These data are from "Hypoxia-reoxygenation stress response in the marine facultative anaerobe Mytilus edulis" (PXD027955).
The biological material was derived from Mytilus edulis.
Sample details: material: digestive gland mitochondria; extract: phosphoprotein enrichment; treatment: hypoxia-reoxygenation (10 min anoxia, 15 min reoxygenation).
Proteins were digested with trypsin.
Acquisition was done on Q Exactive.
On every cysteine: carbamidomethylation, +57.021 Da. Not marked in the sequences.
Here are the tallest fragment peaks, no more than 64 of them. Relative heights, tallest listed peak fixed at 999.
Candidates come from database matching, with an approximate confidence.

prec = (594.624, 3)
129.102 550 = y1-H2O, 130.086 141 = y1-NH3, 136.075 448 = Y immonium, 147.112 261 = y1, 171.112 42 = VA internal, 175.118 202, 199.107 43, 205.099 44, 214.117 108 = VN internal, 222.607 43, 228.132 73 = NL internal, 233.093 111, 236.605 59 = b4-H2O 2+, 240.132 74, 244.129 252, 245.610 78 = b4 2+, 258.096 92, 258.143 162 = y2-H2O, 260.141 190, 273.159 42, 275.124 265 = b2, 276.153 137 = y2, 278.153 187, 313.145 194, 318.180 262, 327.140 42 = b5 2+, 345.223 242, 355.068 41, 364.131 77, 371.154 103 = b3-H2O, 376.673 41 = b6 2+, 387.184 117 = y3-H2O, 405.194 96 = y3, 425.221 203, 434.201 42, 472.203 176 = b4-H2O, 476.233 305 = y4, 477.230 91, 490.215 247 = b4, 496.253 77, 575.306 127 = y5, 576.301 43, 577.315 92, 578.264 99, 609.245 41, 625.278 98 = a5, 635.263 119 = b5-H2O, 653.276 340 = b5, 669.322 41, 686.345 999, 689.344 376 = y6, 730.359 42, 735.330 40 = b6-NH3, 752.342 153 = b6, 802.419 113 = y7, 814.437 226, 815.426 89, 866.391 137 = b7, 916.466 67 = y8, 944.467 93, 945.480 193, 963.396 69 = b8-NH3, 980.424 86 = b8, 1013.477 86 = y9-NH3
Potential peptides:
- HHNTYVNNLNVAEEK (confident, 99%)
Modified residues: none | Chemical formula: C76H116N24O26 | Theoretical neutral mass: 1780.8493 Da | Matched intensity: 54% | Bond coverage: 12 of 14 | Stretches of unproven order: N3-T4